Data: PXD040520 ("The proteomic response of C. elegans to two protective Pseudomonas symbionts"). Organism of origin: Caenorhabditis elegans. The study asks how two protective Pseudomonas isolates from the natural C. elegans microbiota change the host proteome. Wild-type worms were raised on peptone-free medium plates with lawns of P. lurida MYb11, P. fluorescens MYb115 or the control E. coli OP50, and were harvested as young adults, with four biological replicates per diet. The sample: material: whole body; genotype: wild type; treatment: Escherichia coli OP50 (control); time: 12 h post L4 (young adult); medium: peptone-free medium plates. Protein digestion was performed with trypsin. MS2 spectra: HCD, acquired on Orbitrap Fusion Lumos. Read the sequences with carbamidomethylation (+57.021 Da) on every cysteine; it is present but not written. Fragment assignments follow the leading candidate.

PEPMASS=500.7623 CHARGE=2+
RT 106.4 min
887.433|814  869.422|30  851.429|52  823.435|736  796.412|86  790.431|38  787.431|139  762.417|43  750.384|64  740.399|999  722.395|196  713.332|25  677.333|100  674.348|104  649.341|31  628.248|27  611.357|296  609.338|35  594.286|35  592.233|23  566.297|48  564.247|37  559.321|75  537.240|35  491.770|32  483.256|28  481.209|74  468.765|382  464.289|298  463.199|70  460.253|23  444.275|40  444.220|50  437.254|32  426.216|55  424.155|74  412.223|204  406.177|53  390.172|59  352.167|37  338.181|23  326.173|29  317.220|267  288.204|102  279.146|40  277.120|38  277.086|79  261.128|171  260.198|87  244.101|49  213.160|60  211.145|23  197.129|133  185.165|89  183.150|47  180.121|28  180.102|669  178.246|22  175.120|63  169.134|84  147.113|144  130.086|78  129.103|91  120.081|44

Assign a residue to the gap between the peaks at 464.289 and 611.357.
The distance between the peaks is 147.068, which fits the residue mass of phenylalanine (F), 147.068.

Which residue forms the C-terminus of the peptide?
That is lysine (K).

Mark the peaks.
147.11 y(1), 260.20 y(2), 317.22 y(3), 464.29 y(4), 611.36 y(5), 740.40 y(6), 887.43 y(7), 444.22 y(7)(2+), 261.13 b(2), 390.17 b(3), 537.24 b(4), 129.10 y(1)-H2O, 130.09 y(1)-NH3, 722.40 y(6)-H2O, 823.44 y(7)-CH4SO, 869.42 y(7)-H2O, 412.22 y(7)-CH4SO(2+), 197.13 b(2)-CH4SO, 326.17 b(3)-CH4SO, 677.33 b(6)-CH4SO, 468.77 p-CH4SO(2+), 277.09 internal M(ox)E, 277.12 internal EF, 352.17 internal FFG, 424.16 internal M(ox)EF, 481.21 internal EFFG, 120.08 immonium F

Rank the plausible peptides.
* IM(ox)EFFGLK (0.99)

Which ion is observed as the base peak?
m/z 740.399 is identified as y(6), representing the last 6 residues (EFFGLK), charge 1+.

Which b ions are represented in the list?
b2, b3 and b4.

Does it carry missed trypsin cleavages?
No missed sites.

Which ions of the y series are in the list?
y1, y2, y3, y4, y5, y6 and y7.